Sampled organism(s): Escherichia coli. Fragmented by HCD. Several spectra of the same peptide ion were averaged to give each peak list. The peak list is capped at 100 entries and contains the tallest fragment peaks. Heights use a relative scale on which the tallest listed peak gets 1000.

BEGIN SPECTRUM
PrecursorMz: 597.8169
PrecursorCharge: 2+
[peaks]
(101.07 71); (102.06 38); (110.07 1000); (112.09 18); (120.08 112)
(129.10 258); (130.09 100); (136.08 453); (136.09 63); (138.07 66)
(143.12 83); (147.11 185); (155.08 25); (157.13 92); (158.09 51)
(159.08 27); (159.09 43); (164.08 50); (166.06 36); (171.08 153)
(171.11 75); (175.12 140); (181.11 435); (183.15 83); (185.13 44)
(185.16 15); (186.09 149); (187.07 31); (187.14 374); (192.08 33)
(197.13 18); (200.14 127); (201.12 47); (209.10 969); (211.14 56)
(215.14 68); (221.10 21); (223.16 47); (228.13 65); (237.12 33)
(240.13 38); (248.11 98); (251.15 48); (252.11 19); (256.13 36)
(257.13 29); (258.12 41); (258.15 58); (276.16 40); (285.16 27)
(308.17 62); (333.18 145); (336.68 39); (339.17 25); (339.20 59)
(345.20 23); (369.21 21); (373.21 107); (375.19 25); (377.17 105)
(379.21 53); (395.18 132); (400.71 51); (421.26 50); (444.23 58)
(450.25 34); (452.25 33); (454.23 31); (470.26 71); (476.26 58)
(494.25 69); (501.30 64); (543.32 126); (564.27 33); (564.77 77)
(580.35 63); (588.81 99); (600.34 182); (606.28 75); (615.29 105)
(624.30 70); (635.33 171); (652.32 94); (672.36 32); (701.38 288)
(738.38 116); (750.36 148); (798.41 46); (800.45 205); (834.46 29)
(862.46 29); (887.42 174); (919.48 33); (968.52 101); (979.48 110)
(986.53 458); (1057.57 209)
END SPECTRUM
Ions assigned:
y1 +K: 147.11
y2 +E: 276.16
y3 +G: 333.18
y5 +PL: 543.32
y6 +G: 600.34
y7 +T: 701.38
y8 +V: 800.45
y9 +W: 986.53
y10 +A: 1057.57
b2 +HA: 209.10
b3 +W: 395.18
b4 +V: 494.25
b6 +TG: 652.32
b7^2+ +P: 375.19
b8 +L: 862.46
b9 +G: 919.48
y1-H2O: 129.10
y1-NH3: 130.09
y2-H2O: 258.15
y9-H2O: 968.52
b3-H2O: 377.17
a2: 181.11
a8: 834.46
p-H2O^2+: 588.81
internal LG-CO: 143.12
internal GP: 155.08
internal TG: 159.08
internal LG: 171.11
internal PL-CO: 183.15
internal GE: 187.07
internal VT: 201.12
internal PL: 211.14
internal TGP: 256.13
internal AW: 258.12
internal TGPL: 369.21
internal WVTG: 444.23
imm E: 102.06
imm H: 110.07
imm W: 159.09
What it could be:
1) HAWVTGPLGEK - near certain, 99%
Monoisotopic mass: 1193.6193 Da | Explained intensity: 57% | Cleavages seen: 10 of 10 | Protein match: Glycerate 2-kinase (garK, P23524) | Order taken from the database: none